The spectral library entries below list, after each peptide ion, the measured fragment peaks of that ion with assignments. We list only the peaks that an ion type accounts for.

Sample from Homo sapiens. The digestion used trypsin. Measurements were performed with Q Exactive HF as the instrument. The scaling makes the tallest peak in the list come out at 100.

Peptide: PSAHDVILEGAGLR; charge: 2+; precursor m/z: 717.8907
110.0717 93 imm(H)
157.0965 8 a2+
158.0926 9 y1-NH3+
167.0816 13 b2-H2O+
175.1197 42 y1+
181.1098 14 internal AH-CO
185.0925 13 b2+
209.1047 14 internal AH
238.1196 14 b3-H2O+
242.1510 9 internal AGL
253.0941 26 internal HD
256.1324 7 b3+
324.1313 20 internal AHD
352.1646 8 internal HDV
365.1959 23 a4+
393.1919 16 b4+
473.2856 30 y5+
508.2168 38 b5+
579.2941 7 a6+
581.3288 6 y11-H2O++
590.3316 36 y11++
602.3294 24 y6+
607.2856 25 b6+
625.8507 8 y12++
669.3613 11 y13++
708.8855 7 parent-H2O++
709.3891 9 parent-H2O++ iso1
715.4136 57 y7+
720.3713 10 b7+
828.4980 68 y8+
927.5675 65 y9+
1042.5930 100 y10+
1179.6552 21 y11+
1250.6949 8 y12+
1337.7137 8 y13+
Match confidence: 99%